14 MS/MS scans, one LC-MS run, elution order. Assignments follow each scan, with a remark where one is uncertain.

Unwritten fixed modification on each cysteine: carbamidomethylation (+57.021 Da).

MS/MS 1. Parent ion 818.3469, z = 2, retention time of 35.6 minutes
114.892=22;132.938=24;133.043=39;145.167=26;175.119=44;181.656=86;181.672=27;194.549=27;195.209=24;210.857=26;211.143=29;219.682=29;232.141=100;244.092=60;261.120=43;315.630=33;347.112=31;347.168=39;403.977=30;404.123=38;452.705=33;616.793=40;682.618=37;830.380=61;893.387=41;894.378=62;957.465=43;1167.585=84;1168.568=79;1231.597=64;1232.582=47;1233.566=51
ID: GGECPLQNQAM[Oxidation]SN[Deamidated]GR (fair, 80%); none of these (speculative, 20%)
Marked peaks: y2 = 232.14, y11-CH4SO = 1168.57, y8 = 894.38, y8-CH4SO = 830.38, b3 = 244.09, y11 = 1232.58, y1 = 175.12, y11^2 = 616.79, immonium C(cam) = 133.04, y3 = 347.17, b4 = 404.12

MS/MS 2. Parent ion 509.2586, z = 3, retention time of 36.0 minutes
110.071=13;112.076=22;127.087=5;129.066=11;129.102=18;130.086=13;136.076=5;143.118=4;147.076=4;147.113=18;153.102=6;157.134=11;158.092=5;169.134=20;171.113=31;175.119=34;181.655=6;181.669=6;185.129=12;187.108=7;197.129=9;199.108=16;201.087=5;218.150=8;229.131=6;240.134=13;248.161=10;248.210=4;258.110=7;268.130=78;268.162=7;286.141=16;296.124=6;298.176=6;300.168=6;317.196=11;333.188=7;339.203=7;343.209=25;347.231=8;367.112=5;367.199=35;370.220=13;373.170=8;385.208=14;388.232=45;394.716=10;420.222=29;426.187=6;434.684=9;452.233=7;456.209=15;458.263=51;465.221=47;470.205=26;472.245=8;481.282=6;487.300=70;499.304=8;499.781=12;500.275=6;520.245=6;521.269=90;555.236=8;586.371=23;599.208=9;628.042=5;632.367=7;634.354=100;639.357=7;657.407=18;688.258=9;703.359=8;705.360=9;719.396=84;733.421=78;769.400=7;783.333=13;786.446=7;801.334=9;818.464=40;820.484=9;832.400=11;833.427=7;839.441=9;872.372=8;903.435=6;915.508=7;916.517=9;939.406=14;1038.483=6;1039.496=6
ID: KCHEPSEAVVAAAR selected as M+1 (firm, 99%)
Formula: C63H105N21O21S
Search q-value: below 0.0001
Protein's organism: Mycobacterium tuberculosis
Marked peaks: y5 = 487.30, y4 = 388.23, y11^3 = 367.20, y1 = 175.12, b8^2 = 470.21, y6 = 586.37, y7 = 657.41, b8 = 939.41, y8-NH3^2 = 385.21, y4-H2O = 370.22, immonium H = 110.07, y3 = 317.20, b7^2 = 434.68, b4 = 555.24, y8 = 786.45, b3 = 426.19, y2-NH3 = 229.13, b9 = 1038.48, y3-NH3 = 300.17, y1-NH3 = 158.09

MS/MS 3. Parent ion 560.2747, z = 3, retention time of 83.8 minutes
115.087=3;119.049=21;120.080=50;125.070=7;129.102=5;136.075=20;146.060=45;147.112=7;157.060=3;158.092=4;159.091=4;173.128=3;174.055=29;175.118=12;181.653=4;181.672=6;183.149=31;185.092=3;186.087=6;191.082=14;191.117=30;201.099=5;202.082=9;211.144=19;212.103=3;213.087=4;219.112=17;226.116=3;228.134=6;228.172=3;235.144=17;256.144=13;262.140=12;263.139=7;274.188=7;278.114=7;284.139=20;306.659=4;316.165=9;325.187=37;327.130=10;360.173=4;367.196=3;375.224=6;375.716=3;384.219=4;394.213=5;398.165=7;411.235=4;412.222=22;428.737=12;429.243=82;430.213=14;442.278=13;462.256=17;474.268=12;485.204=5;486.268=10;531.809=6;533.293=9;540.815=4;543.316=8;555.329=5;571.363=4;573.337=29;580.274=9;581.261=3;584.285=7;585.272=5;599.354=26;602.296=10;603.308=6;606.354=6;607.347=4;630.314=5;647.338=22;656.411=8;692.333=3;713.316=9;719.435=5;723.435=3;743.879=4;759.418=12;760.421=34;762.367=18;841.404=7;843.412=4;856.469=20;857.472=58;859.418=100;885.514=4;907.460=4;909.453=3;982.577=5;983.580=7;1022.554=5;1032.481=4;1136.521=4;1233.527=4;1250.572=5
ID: FAPLNSW[Trp->Kynurenin]PDNASLDK (good, 85%); none of these (speculative, 15%)
Formula: C75H111N19O25
Error: +1.4 ppm
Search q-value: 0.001
Protein's organism: Mycobacterium tuberculosis
Marked peaks: y8 = 859.42, b4 = 429.24, immonium F = 120.08, internal-PLN = 325.19, a2 = 191.12, y6 = 647.34, internal-PLNS = 412.22, y7 = 762.37, y4 = 462.26, b2 = 219.11, y8^2 = 430.21, y2 = 262.14, internal-PLNSW[Trp->Kynurenin] = 602.30, internal-PDN = 327.13, y5 = 533.29, b3 = 316.17, y8-H2O = 841.40, y1 = 147.11, internal-PDNA = 398.17, y3 = 375.22, y1-H2O = 129.10, y11 = 1250.57, b6 = 630.31, b2-H2O = 201.10, b4-H2O = 411.24, y11-NH3 = 1233.53, immonium W = 159.09, b9 = 1032.48, y10 = 1136.52

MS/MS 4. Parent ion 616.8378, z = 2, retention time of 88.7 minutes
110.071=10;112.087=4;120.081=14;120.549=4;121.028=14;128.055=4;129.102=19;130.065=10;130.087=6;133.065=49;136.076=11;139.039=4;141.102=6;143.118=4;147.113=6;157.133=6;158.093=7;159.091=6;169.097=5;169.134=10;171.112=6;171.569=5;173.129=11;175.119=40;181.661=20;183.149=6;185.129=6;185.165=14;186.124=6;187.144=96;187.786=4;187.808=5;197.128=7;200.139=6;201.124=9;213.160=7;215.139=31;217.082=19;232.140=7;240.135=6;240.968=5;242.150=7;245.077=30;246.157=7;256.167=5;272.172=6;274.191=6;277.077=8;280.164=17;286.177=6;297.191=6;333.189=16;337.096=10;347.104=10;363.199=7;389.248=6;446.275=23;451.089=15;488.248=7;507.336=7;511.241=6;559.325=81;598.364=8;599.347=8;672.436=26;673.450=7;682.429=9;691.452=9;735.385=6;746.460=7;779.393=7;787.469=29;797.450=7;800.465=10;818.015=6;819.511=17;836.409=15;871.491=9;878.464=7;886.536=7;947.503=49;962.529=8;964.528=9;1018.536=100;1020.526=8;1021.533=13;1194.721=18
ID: TLACDLLLTGR (firm, 99%)
Formula: C52H93N15O17S
Error: +1.3 ppm
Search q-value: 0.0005
Protein's organism: Mycobacterium tuberculosis
Marked peaks: y9 = 1018.54, a2 = 187.14, y8 = 947.50, y1 = 175.12, b2 = 215.14, y7 = 787.47, y6 = 672.44, y4 = 446.28, y3 = 333.19, internal-ACD = 347.10, b2-H2O = 197.13, y2 = 232.14, y1-NH3 = 158.09, b3 = 286.18, immonium R-NH3 = 112.09

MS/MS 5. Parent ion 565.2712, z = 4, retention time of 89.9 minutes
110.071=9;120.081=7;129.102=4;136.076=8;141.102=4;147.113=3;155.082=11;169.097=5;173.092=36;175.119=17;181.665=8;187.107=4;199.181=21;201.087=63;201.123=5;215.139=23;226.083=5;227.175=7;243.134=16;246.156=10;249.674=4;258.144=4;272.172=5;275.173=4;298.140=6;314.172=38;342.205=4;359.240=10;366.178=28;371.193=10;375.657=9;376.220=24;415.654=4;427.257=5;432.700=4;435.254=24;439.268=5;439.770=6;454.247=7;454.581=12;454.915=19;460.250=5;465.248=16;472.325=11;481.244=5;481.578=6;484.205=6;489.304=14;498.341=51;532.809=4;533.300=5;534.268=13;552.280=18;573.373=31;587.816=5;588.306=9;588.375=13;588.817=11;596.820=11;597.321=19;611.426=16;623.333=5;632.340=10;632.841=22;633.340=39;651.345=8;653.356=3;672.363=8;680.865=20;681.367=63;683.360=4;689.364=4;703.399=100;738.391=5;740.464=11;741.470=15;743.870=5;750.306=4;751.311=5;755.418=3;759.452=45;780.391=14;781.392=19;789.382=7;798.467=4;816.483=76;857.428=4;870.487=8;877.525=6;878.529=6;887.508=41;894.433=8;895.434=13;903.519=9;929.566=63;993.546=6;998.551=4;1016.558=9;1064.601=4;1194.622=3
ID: unidentified

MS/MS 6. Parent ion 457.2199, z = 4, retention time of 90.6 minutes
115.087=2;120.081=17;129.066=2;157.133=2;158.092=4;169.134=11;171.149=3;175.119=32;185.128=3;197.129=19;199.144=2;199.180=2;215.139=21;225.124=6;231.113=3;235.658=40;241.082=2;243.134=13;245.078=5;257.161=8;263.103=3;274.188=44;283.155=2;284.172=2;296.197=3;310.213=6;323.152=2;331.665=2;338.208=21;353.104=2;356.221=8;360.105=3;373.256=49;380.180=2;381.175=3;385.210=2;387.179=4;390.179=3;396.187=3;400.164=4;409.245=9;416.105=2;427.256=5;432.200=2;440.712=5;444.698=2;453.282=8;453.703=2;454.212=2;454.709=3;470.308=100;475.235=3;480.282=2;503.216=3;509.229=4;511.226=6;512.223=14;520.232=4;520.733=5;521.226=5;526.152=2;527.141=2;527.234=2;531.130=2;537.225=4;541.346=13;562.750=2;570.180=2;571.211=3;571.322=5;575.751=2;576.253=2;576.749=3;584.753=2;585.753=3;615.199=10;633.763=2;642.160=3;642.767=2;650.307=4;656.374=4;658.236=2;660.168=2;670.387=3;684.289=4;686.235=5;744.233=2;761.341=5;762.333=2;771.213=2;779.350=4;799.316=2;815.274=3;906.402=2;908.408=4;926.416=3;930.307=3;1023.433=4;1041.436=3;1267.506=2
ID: ELLAAQEFDEDAPVVR plus an aluminium ion in place of three protons (+23.958 Da), site not determined (good, 90%)
Protein's organism: Mycobacterium tuberculosis
Marked peaks: y4 = 470.31, y3 = 373.26, y2 = 274.19, y4^2 = 235.66, y1 = 175.12, a2 = 215.14, b3-H2O = 338.21, internal-PV = 197.13, immonium F = 120.08, y5 = 541.35, b2 = 243.13, internal-PV-CO = 169.13, b4-H2O = 409.25, b3 = 356.22, y2-NH3 = 257.16, y4-NH3 = 453.28, b2-H2O = 225.12, b7-H2O = 761.34, internal-DE = 245.08, b4 = 427.26, b9-H2O = 1023.43, y1-NH3 = 158.09, b7 = 779.35, y6 = 656.37, b8-H2O = 908.41, b8 = 926.42, internal-LA = 185.13, internal-VV-CO = 171.15, internal-PVV = 296.20, internal-DED = 360.11, internal-FD = 263.10, internal-LA-CO = 157.13, b5-H2O = 480.28, b7-NH3 = 762.33, b11-H2O = 1267.51, internal-VV = 199.14, internal-AQE[Cation:Al] = 353.10, internal-E[Cation:Al]FD = 416.11

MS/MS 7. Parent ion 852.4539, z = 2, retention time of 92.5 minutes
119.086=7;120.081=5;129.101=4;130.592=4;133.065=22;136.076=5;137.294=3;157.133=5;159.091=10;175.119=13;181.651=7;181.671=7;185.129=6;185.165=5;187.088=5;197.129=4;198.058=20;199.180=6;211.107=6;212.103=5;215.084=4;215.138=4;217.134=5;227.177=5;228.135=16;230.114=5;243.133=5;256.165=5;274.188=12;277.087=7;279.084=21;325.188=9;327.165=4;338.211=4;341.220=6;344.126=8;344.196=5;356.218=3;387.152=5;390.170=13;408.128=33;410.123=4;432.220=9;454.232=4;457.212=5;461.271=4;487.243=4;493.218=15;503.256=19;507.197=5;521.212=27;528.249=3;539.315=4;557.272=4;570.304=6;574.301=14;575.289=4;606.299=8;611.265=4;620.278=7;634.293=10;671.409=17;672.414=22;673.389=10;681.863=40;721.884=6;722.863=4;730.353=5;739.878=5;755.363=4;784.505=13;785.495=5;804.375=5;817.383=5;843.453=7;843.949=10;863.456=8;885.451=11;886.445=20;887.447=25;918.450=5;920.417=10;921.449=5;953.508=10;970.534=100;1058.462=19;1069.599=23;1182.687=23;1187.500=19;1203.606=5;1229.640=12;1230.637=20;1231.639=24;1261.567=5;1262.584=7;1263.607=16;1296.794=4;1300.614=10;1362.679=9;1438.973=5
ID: MM[Oxidation]EILVPSIVAANGNK selected as M+1 (tentative, 45%); M[Oxidation]MEILVPSIVAANGNK selected as M+1 (tentative, 45%)
Protein's organism: Mycobacterium tuberculosis
Marked peaks for the first candidate: y10 = 970.53, b3 = 408.13, b4 = 521.21, y11 = 1069.60, y12 = 1182.69, b2 = 279.08, y5 = 503.26, a4 = 493.22, y6 = 574.30, internal-M[Oxidation]EI = 390.17, y10-NH3 = 953.51, b5 = 634.29, y4 = 432.22, b3-CH4SO = 344.13, a5 = 606.30, b4-CH4SO = 457.21, internal-EIL-H2O = 338.21, y6-NH3 = 557.27, b2-CH4SO = 215.08, y1-H2O = 129.10, internal-EIL = 356.22

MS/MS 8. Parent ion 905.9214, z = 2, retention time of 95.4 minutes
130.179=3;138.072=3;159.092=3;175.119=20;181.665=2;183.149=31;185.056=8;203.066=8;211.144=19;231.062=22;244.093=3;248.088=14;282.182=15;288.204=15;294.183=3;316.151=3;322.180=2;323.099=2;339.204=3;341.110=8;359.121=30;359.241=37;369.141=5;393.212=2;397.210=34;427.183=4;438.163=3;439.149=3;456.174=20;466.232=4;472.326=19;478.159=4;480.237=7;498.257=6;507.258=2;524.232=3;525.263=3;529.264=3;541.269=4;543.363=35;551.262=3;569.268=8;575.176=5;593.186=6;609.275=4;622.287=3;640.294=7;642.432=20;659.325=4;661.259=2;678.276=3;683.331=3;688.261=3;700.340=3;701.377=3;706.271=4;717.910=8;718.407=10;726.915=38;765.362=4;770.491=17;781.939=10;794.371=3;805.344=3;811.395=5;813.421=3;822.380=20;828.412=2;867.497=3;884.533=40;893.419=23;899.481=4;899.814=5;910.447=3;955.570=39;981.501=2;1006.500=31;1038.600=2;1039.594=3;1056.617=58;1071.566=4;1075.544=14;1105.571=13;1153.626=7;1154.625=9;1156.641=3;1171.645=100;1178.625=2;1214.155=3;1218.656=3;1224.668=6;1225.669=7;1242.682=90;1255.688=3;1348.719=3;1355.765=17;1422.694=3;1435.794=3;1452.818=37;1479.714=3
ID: SGW[Dioxidation]DDLVLAGGVESMSR (tentative, 40%); none of these (tentative, 60%)
Marked peaks: y10 = 1006.50, y9 = 893.42, y1 = 175.12, y8 = 822.38, y11 = 1105.57, b5 = 593.19, b5-H2O = 575.18, b6 = 706.27, b4 = 478.16, y7 = 765.36, a6 = 678.28, y12 = 1218.66, b7 = 805.34, b6-H2O = 688.26, immonium W = 159.09

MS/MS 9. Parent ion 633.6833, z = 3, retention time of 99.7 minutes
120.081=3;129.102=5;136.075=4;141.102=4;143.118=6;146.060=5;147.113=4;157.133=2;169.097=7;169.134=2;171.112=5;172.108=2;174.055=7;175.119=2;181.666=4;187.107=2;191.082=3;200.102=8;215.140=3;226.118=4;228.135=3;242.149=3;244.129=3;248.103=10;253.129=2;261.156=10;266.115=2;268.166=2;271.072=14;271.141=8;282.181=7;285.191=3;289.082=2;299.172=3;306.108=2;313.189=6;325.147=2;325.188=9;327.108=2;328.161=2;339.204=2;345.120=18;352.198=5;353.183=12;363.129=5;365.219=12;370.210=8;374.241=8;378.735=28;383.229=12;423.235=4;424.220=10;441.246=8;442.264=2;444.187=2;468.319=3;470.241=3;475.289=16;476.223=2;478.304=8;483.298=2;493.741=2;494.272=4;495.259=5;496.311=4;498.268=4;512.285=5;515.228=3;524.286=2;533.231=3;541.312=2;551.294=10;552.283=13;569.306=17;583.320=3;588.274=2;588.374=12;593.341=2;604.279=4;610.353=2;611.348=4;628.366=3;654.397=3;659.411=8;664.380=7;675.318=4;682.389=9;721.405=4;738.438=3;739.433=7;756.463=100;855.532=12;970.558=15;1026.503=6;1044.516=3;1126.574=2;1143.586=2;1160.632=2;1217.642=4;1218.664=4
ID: QAAVAAGIGW[Trp->Kynurenin]DVPALTINK (good, 90%)
Formula: C85H139N23O26
Error: +1.0 ppm
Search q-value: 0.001
Protein's organism: Mycobacterium tuberculosis
Marked peaks: y7 = 756.46, y7^2 = 378.74, b7 = 569.31, y4 = 475.29, y9 = 970.56, b7-NH3 = 552.28, internal-PALT = 383.23, b4-NH3 = 353.18, y8 = 855.53, y5 = 588.37, b7-H2O = 551.29, y2 = 261.16, b5-NH3 = 424.22, internal-GW[Trp->Kynurenin] = 248.10, b8 = 682.39, b4 = 370.21, y3 = 374.24, b3 = 271.14, b2 = 200.10, y6 = 659.41, b5 = 441.25, y7-NH3 = 739.43, b8-H2O = 664.38, internal-PAL = 282.18, internal-PA = 169.10, b11-H2O = 1026.50, internal-AV-CO = 143.12, internal-AAVA = 313.19, internal-GW[Trp->Kynurenin]D = 363.13, b6 = 512.29, b6-NH3 = 495.26, y1-H2O = 129.10, b4-H2O = 352.20, internal-AV = 171.11, b6-H2O = 494.27, internal-PA-CO = 141.10, internal-PALTI = 496.31, y1 = 147.11, b5-H2O = 423.24, b9-H2O = 721.41, internal-AAV = 242.15, b11 = 1044.52, y2-NH3 = 244.13, internal-LT = 215.14, internal-VAAG = 299.17, a8 = 654.40, internal-IN = 228.14, b3-H2O = 253.13, internal-W[Trp->Kynurenin]D = 306.11, a2 = 172.11, y10 = 1160.63, internal-PALTIN = 610.35, a7 = 541.31, internal-VPA = 268.17, b12 = 1143.59, internal-LTIN = 442.26

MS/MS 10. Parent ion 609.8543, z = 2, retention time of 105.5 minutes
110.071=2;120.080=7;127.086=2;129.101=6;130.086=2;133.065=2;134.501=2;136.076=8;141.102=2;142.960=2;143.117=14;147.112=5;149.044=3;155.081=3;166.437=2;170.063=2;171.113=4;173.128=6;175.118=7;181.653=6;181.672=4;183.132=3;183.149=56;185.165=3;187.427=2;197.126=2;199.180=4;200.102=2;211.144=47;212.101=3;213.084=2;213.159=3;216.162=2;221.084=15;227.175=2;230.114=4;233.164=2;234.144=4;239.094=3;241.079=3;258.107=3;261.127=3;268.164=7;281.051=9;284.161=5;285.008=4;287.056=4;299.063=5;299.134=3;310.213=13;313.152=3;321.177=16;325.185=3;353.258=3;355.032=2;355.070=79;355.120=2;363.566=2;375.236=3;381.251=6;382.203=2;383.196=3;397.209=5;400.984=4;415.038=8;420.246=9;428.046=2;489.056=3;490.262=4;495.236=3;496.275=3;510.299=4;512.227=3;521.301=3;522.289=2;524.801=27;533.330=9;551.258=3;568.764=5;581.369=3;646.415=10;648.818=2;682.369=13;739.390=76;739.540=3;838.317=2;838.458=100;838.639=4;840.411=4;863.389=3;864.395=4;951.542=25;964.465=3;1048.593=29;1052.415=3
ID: AVPLVGGLW[Trp->Kynurenin]FR (good, 85%); none of these (speculative, 15%)
Formula: C59H91N15O13
Error: +1.6 ppm
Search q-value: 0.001
Protein's organism: Mycobacterium tuberculosis
Marked peaks: y7 = 838.46, y6 = 739.39, y9 = 1048.59, y9^2 = 524.80, y8 = 951.54, a2 = 143.12, y5 = 682.37, internal-VPL = 310.21, immonium F = 120.08, y1 = 175.12, b3 = 268.16, b4 = 381.25, b2 = 171.11, a4 = 353.26, y3-NH3 = 495.24

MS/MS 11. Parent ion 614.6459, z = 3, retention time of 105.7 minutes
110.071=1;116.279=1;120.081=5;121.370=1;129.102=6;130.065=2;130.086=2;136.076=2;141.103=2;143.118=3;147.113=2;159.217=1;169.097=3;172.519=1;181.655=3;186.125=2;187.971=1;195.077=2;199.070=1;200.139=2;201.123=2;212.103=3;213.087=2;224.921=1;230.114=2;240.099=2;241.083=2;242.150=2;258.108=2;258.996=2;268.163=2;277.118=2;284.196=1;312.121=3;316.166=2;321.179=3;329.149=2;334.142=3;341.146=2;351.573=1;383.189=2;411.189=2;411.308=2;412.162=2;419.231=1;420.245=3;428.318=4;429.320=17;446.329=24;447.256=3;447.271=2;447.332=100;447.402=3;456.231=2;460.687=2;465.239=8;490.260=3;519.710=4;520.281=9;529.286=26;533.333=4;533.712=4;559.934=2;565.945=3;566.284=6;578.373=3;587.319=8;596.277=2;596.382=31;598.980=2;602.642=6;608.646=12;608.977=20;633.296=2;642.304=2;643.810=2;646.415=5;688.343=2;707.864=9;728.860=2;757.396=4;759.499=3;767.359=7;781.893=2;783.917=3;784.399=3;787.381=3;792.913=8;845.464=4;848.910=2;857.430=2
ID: QEAVLEDPYILLVSSK with a calcium ion in place of two protons (+37.947 Da); the site is not settled (good, 90%)
Protein's organism: Mycobacterium tuberculosis
Marked peaks: parent-NH3^3 = 608.98, parent-H2O^3 = 608.65, y12^2 = 707.86, y14^2 = 792.91, y1-H2O = 129.10, y6 = 646.42, y13^2 = 757.40, y5 = 533.33, y3 = 321.18, y7 = 759.50, y14-H2O^2 = 783.92, y4 = 420.25, y14-NH3^2 = 784.40, b3-NH3 = 312.12, y1 = 147.11, y15-NH3^2 = 848.91, a2 = 230.11, y1-NH3 = 130.09, y15^2 = 857.43, y11-H2O^2 = 642.30, b2-H2O = 240.10, b2-NH3 = 241.08, immonium Y = 136.08, b2 = 258.11, b4-NH3 = 411.19, b3 = 329.15, internal-AVL = 284.20

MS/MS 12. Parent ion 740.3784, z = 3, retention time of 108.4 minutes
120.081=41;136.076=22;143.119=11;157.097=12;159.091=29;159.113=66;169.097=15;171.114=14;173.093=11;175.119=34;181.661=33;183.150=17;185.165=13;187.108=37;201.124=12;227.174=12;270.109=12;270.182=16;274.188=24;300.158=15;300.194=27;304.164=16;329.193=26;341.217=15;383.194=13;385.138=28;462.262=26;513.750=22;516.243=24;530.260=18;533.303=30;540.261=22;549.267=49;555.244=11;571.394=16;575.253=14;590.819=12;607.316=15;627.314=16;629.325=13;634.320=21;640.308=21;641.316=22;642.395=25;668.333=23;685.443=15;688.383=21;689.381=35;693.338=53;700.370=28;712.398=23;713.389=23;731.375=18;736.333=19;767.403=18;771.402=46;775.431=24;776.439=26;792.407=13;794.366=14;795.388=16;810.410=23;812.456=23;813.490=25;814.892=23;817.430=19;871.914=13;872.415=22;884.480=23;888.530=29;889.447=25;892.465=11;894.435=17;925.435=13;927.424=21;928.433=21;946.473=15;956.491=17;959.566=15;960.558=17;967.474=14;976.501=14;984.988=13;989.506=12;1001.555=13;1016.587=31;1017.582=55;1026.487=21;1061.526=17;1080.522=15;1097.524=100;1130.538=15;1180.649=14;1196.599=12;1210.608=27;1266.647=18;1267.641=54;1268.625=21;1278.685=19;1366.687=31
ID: TEHTPDIPLGSWLAALPDER selected as M+1 (good, 90%)
Formula: C99H152N26O32
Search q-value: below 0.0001
Protein's organism: Mycobacterium tuberculosis
Marked peaks: y7 = 771.40, y1 = 175.12, immonium W = 159.09, y6 = 700.37, y4 = 516.24, y8 = 884.48, b10 = 1061.53, b15^2 = 795.39, y2 = 304.16, b11-H2O = 1130.54, b7 = 794.37, y5 = 629.33, y11-H2O = 1196.60

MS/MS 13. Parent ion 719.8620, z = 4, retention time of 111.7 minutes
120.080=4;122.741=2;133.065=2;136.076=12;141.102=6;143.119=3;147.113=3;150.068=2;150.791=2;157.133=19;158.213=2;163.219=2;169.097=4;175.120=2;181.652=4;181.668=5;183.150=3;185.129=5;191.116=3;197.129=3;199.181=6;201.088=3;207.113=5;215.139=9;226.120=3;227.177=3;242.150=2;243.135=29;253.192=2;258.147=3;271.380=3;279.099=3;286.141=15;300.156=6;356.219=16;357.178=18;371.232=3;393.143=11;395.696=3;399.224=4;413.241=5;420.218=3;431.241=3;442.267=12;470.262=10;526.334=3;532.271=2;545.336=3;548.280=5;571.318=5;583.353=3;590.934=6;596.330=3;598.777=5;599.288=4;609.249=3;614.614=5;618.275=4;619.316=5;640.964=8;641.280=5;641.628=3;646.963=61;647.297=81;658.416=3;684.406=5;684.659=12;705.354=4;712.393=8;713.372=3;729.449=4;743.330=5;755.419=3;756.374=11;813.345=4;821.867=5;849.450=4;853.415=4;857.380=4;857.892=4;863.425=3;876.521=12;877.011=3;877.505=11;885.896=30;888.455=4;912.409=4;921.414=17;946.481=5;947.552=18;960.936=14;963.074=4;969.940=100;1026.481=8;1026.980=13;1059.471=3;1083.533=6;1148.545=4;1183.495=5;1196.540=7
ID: ALDGLLELLPAGAW[Dioxidation]LDHTSDHAQASSR (good, 85%); none of these (speculative, 15%)
Formula: C124H194N36O43
Error: +3.1 ppm
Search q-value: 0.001
Protein's organism: Mycobacterium tuberculosis
Marked peaks: y18^2 = 969.94, y18^3+i = 647.30, y18^3 = 646.96, y16^2 = 885.90, internal-LE = 243.14, a2 = 157.13, b4 = 357.18, y17^2 = 921.41, internal-LLE = 356.22, internal-LDG = 286.14, y18-H2O^2 = 960.94, y19^2+i = 1026.98, y19^3 = 684.66, a5 = 442.27, y7 = 756.37, b5 = 470.26, internal-LE-CO = 215.14, y19^2 = 1026.48, b7 = 712.39, y11 = 1196.54, b3 = 300.16, internal-PA-CO = 141.10, y16^3 = 590.93, internal-LL-CO = 199.18, y5 = 548.28, y17^3 = 614.61, y11^2 = 598.78, b2 = 185.13, y14^2 = 821.87, y6 = 619.32, internal-GLLE = 413.24, y17-H2O^2 = 912.41, y14-NH3^2 = 813.35, internal-LDGL = 399.22, internal-PA = 169.10, y15^2 = 857.38, internal-LL = 227.18, y4 = 420.22, b6 = 583.35, internal-PAG = 226.12, y1 = 175.12

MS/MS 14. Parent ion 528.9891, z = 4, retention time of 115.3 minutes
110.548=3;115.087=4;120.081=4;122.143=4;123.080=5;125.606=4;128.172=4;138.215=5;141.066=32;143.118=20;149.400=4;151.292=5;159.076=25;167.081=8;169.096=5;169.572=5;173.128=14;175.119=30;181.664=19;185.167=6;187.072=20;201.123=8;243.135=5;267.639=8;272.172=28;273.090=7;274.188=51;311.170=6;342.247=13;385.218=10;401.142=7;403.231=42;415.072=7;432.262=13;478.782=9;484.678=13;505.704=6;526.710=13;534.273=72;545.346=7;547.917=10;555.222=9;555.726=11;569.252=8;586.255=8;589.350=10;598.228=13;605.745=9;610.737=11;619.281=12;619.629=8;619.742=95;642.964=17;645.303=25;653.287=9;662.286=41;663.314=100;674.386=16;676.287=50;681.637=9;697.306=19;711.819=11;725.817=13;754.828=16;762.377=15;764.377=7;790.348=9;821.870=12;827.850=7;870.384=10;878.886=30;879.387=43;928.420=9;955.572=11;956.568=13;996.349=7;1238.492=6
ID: ADAVDDEELLELVEMEVR plus a calcium ion in place of two protons (+37.947 Da), site not determined (good, 90%)
Protein's organism: Mycobacterium tuberculosis
Marked peaks: y5 = 663.31, y4 = 534.27, y2 = 274.19, y14^2+i = 879.39, y3 = 403.23, y14^2 = 878.89, y1 = 175.12, y5-H2O = 645.30, a2 = 159.08, b2 = 187.07, y6 = 762.38, y3-H2O = 385.22, y15^2 = 928.42, y4^2 = 267.64, b9 = 996.35

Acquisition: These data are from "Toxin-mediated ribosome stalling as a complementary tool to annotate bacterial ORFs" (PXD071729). Derived from Mycobacterium tuberculosis H37Rv. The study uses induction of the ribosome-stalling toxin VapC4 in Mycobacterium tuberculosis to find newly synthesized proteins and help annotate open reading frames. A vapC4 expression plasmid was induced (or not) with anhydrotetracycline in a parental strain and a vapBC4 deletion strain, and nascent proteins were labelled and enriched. Cultures induced with anhydrotetracycline 36 h, labelled with azidohomoalanine 12 h; newly synthesized proteins captured on alkyne click-chemistry resin, on-column trypsin digestion; label-free LC-MS/MS on Orbitrap Eclipse. Cleavage enzyme: trypsin. The measurements were made on Orbitrap Eclipse.